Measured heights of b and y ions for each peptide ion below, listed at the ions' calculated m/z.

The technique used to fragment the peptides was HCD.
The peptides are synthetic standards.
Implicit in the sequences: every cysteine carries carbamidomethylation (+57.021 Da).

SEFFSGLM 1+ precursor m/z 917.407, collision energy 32
	150.058=60 (y1)
	217.082=999 (b2)
	263.142=130 (y2)
	364.150=809 (b3)
	407.196=90 (y4)
	511.219=80 (b4)
	554.264=50 (y5)
	655.272=80 (b6)

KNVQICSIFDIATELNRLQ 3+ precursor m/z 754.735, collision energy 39
	147.076=999 (y1)
	260.160=150 (y2)
	342.214=90 (b3)
	416.262=90 (y3)
	470.272=150 (b4)
	530.305=270 (y4)
	583.356=230 (b5)
	643.389=410 (y5)
	743.387=110 (b6)
	772.431=260 (y6)
	830.419=220 (b7)
	873.479=400 (y7)
	943.503=200 (b8)
	944.516=490 (y8)
	1057.600=90 (y9)
	1172.627=90 (y10)
	1205.598=240 (b10)

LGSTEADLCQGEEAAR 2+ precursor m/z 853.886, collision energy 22
	171.113=20 (b2)
	175.119=200 (y1)
	246.156=180 (y2)
	258.145=30 (b3)
	317.193=210 (y3)
	359.193=50 (b4)
	446.236=230 (y4)
	488.235=230 (b5)
	559.272=210 (b6)
	575.278=70 (y5)
	610.272=30 (y11^2+)
	632.300=460 (y6)
	674.299=360 (b7)
	674.794=50 (y12^2+)
	725.317=210 (y13^2+)
	760.358=400 (y7)
	768.833=230 (y14^2+)
	787.383=330 (b8)
	797.344=160 (y15^2+)
	920.389=999 (y8)
	947.414=140 (b9)
	1033.473=440 (y9)
	1075.472=140 (b10)
	1132.494=40 (b11)
	1148.500=679 (y10)
	1219.537=629 (y11)
	1261.536=100 (b12)
	1348.580=180 (y12)
	1390.579=80 (b13)
	1449.627=20 (y13)
	1461.616=70 (b14)
	1532.653=90 (b15)
	1536.659=10 (y14)
	1593.681=20 (y15)

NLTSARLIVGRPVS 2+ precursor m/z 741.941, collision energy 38
	205.118=71 (y2)
	228.134=606 (b2)
	302.171=500 (y3)
	329.182=178 (b3)
	515.294=321 (y5)
	534.338=107 (y10^2+)
	577.854=143 (y11^2+)
	591.359=999 (b11^2+)
	614.362=321 (y6)
	628.378=107 (y12^2+)
	639.886=178 (b12^2+)
	643.352=178 (b6)
	689.420=321 (b13^2+)
	727.446=392 (y7)
	756.436=107 (b7)
	840.530=392 (y8)
	869.520=178 (b8)
	968.589=178 (b9)
	1025.610=143 (b10)

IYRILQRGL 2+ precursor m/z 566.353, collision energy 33
	132.102=20 (y1)
	189.123=40 (y2)
	277.155=40 (b2)
	345.224=20 (y3)
	428.280=40 (y7^2+)
	433.256=80 (b3)
	472.295=130 (b7^2+)
	473.283=60 (y4)
	500.806=30 (b8^2+)
	509.811=999 (y8^2+)
	546.340=30 (b4)
	586.367=130 (y5)
	659.424=70 (b5)
	699.451=190 (y6)
	787.482=80 (b6)

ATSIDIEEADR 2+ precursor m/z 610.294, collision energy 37
	173.092=180 (b2)
	175.119=430 (y1)
	260.124=40 (b3)
	290.146=40 (y2)
	361.183=190 (y3)
	488.235=20 (b5)
	490.226=270 (y4)
	619.268=460 (y5)
	732.352=569 (y6)
	847.379=999 (y7)
	960.463=180 (y8)
	1047.495=330 (y9)

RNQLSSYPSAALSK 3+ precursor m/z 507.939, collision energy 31
	147.113=170 (y1)
	200.109=30 (b3^2+)
	234.145=80 (y2)
	256.651=50 (b4^2+)
	271.151=20 (b2)
	300.167=60 (b5^2+)
	337.198=629 (y7^2+)
	347.229=60 (y3)
	399.210=320 (b3)
	418.266=60 (y4)
	418.729=10 (y8^2+)
	425.214=10 (b7^2+)
	489.303=90 (y5)
	512.294=140 (b4)
	576.335=230 (y6)
	599.326=110 (b5)
	673.388=999 (y7)
	686.358=539 (b6)
	836.451=40 (y8)
	849.421=220 (b7)
	923.483=50 (y9)
	1010.515=30 (y10)

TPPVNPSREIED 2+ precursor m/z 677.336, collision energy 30
	134.045=10 (y1)
	199.108=290 (b2)
	263.087=20 (y2)
	296.160=60 (b3)
	395.229=60 (b4)
	423.204=10 (y7^2+)
	489.754=20 (b9^2+)
	509.272=80 (b5)
	546.296=40 (b10^2+)
	578.286=180 (y10^2+)
	610.817=70 (b11^2+)
	626.812=999 (y11^2+)
	748.347=20 (y6)
	845.400=310 (y7)
	959.443=230 (y8)
	978.500=10 (b9)
	1058.511=80 (y9)
	1091.584=30 (b10)
	1155.564=669 (y10)

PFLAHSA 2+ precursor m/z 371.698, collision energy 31
	177.087=340 (y2)
	245.128=470 (b2)
	283.658=310 (b5^2+)
	314.146=999 (y3)
	358.213=440 (b3)
	385.183=250 (y4)
	429.250=240 (b4)
	498.267=230 (y5)
	645.336=420 (y6)

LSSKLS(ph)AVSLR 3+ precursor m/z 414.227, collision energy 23
	175.119=30 (y1)
	201.123=100 (b2)
	288.203=20 (y2)
	375.235=100 (y3)
	413.215=10 (y7^2+)
	416.250=20 (b4)
	474.303=30 (y4)
	477.263=30 (y8^2+)
	520.779=380 (y9^2+)
	545.341=30 (y5)
	564.295=999 (y10^2+)
	712.339=20 (y6)
	825.423=20 (y7)